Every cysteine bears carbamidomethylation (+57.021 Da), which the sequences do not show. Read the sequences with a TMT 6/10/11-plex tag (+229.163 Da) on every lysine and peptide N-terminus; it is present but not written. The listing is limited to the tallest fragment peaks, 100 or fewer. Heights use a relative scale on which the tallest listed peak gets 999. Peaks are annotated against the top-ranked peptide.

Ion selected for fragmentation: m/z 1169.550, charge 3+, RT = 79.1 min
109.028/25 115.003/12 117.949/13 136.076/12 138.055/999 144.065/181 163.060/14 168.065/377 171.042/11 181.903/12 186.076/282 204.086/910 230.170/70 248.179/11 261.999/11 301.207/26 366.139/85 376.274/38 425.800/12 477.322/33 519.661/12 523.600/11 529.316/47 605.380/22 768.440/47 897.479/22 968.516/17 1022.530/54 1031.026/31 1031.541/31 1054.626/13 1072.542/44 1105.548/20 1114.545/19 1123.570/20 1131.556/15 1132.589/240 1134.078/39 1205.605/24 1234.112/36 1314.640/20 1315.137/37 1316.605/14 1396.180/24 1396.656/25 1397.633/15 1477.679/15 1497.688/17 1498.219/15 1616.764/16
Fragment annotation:
  376.274 y1
  477.322 y2
  605.380 y3
  768.440 y4
  897.479 y5
  968.516 y6
  301.207 b1
  529.316 b3
  1114.545 y7-NH3
  138.055 HexNAc fragment
  144.065 HexNAc fragment
  168.065 HexNAc-2H2O
  186.076 HexNAc-H2O
  204.086 HexNAc
  366.139 HexHexNAc
  1132.589 Y1 2+
  1205.605 Y1+Fuc 2+
  1234.112 Y2 2+
  1315.137 Y3 2+
  1396.180 Y4 2+
  136.076 imm Y
  230.170 tag ion
Interpretation: ALDN(+1444.53)SSLYAEYQTK at M+1 [90%]
PTMs: an N-glycan of composition HexNAc4Hex3Fuc1 on N4
Elemental formula: C142[13C]8H239N23[15N]2O69
Share of listed intensity explained: 87%
Cleavages seen: 8 of 13
Neutral mass: 3505.628 Da (M+1 peak)

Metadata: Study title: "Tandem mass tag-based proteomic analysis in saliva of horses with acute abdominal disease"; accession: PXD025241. Material from Equus caballus was analysed. The sample: material: saliva; mixed conditions: acute abdominal disease and healthy horses with pooled internal standard. Digestion was done with trypsin. MS/MS acquired on Q Exactive Plus.